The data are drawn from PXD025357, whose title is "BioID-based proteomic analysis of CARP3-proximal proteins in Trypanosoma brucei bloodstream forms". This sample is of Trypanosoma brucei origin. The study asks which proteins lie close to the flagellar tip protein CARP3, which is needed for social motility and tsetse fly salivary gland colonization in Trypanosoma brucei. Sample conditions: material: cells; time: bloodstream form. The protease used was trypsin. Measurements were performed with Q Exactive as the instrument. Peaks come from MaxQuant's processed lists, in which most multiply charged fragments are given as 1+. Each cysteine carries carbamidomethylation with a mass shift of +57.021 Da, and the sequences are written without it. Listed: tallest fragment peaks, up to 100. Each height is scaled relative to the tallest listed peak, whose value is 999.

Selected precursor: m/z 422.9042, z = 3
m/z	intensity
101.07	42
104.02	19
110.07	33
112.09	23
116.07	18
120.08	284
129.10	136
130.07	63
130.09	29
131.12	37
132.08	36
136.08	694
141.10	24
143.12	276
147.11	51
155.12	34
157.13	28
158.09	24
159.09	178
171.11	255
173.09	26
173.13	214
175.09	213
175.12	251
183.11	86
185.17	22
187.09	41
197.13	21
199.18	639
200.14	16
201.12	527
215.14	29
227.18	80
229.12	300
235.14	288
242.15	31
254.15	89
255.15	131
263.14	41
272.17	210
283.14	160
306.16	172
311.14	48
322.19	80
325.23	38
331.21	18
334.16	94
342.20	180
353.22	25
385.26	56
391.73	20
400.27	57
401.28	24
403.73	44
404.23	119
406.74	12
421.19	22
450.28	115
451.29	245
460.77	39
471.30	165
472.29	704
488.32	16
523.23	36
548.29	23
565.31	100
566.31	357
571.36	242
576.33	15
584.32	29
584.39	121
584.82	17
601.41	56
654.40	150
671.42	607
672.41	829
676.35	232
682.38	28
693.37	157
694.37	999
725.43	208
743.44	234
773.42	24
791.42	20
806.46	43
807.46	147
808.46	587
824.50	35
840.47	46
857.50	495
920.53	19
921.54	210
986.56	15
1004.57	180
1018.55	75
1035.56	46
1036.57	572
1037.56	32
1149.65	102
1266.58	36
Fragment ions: y1 = 175.12, y2 = 272.17, y3 = 400.27, y4 = 471.30, y5 = 584.39, y6 = 671.42, y7 = 857.50, y8 = 1004.57, y9^2 = 584.32, b2 = 263.14, y1-17 = 158.09, y2-17 = 255.15, y6-17 = 654.40, y7-17 = 840.47, y8-18 = 986.56, a2 = 235.14, internal-FWS = 421.19, Imm-R-17 = 112.09, Imm-F = 120.08, Imm-Y = 136.08, Imm-W = 159.09
Best hit: VYFWSLAKPR
Probability correct: 99%
Modified residues: none
Chemical formula: C63H91N15O13
Monoisotopic mass: 1265.6921 Da
Mass error: -1.0 ppm
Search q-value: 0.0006
From protein: Uncharacterized protein (Tb11.01.0280, Q384J2)
Measured neutral mass: 1265.691 Da
Order taken from the database: none